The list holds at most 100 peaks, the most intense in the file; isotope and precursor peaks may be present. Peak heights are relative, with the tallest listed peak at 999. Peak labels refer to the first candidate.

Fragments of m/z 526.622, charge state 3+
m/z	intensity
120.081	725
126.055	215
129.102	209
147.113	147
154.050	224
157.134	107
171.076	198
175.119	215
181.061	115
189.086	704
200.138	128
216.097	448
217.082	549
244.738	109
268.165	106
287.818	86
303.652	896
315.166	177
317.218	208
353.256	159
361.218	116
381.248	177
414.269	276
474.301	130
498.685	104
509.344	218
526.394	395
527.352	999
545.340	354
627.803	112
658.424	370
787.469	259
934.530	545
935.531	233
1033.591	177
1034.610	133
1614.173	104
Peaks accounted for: {"175.119": "y1 +R", "361.218": "y2 +K(cm)", "474.301": "y3 +L", "545.340": "y4 +A", "658.424": "y5 +I", "787.469": "y6 +E", "934.530": "y7 +F", "1033.591": "y8 +V", "217.082": "b2 +SE", "189.086": "a2", "216.097": "internal SQ", "315.166": "internal SQV", "120.081": "imm(F)", "935.531": "y7 M+1"}
Peptide: SEISQVFEIALK(cm)R, fair, 75%; anything else, speculative, 25%
Neutral mass: 1576.844 Da

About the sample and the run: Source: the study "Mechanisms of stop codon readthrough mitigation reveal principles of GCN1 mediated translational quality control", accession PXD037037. The study covers Caenorhabditis elegans and Homo sapiens. The proteins were cleaved with trypsin. The fragmentation method was HCD, and the measurements were made on Q Exactive HF.